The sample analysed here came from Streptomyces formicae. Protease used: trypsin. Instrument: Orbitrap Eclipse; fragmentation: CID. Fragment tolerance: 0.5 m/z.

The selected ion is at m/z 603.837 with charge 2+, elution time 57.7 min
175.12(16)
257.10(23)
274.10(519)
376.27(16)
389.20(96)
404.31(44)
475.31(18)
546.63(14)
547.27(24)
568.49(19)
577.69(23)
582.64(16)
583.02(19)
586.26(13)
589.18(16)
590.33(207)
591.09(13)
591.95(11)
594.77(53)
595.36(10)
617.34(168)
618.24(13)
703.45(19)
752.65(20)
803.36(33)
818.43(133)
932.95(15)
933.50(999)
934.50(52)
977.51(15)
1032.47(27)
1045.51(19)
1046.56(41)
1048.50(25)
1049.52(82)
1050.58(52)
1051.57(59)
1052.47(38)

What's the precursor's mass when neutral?
1205.659 Da, found by subtracting 1.00728 from the m/z and multiplying the difference by 2.

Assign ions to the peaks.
{"y1": 175.12, "y2-NH3": 257.10, "y2": 274.10, "a1": 376.27, "y3": 389.20, "b1": 404.31, "b2": 475.31, "b3": 590.33, "prec-H2O++": 594.77, "y5": 617.34, "y5 iso1": 618.24, "b4": 703.45, "y7": 803.36, "b5": 818.43, "b6": 933.50, "b6 iso1": 934.50, "b7": 1032.47}

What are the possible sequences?
[TMTpro]-VADLDDVR
Posterior probability: 0.99

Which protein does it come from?
Phosphoenolpyruvate-protein phosphotransferase (KY5_1120, A0A291Q3P3), residues 124 to 131 (not unique: other genes encoding it, 1).

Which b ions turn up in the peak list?
b1, b2, b3, b4, b5, b6 and b7.